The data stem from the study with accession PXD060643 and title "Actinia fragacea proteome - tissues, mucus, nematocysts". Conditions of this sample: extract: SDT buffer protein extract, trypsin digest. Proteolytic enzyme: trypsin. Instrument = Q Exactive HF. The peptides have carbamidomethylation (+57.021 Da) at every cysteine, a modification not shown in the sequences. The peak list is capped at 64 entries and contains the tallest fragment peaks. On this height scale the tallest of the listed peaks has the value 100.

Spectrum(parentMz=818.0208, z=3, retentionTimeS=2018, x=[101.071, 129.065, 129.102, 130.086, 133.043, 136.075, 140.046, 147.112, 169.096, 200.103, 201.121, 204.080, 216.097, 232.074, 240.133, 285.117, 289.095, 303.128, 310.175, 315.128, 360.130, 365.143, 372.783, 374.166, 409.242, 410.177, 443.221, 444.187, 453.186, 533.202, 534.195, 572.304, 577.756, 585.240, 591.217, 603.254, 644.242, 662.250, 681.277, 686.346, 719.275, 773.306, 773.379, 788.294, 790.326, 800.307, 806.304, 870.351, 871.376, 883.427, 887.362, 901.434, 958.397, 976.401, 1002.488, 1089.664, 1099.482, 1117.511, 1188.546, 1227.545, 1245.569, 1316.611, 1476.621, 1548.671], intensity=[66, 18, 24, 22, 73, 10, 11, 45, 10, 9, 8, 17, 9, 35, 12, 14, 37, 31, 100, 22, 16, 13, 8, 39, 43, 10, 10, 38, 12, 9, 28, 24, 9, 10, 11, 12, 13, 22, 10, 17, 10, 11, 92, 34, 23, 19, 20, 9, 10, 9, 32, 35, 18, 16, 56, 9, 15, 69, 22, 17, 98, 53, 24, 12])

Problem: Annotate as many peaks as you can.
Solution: 147.112 -> y1+ | 310.175 -> y2+ | 409.242 -> y3+ | 572.304 -> y4+ | 686.346 -> y5+ | 773.379 -> y6+ | 901.434 -> y7+ | 1002.488 -> y8+ | 1117.511 -> y9+ | 1188.546 -> y10+ | 1245.569 -> y11+ | 1316.611 -> y12+ | 1476.621 -> y13+ | 303.128 -> b3+ | 374.166 -> b4+ | 534.195 -> b5+ | 591.217 -> b6+ | 662.250 -> b7+ | 719.275 -> b8+ | 806.304 -> b9+ | 976.401 -> b11+ | 129.102 -> y1-H2O+ | 130.086 -> y1-NH3+ | 883.427 -> y7-H2O+ | 285.117 -> b3-H2O+ | 644.242 -> b7-H2O+ | 788.294 -> b9-H2O+ | 887.362 -> b10-H2O+ | 958.397 -> b11-H2O+ | 129.065 -> GA internal | 200.103 -> QA internal | 204.080 -> AC-CO internal | 216.097 -> SQ internal | 232.074 -> AC internal | 289.095 -> ACG internal | 315.128 -> AGAD internal | 360.130 -> QAC internal | 365.143 -> SNY internal | 101.071 -> imm. Q | 133.043 -> imm. C(cam) | 136.075 -> imm. Y

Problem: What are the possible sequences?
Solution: SSQACGAGSVACAGADTQSNYVYK - 99%

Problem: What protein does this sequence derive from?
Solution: Uncharacterized protein LOC116288607 (LOC116288607, A0A6P8HF99, Actinia tenebrosa), residues 383 to 406.

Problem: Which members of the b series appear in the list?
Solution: b3, b4, b5, b6, b7, b8, b9 and b11.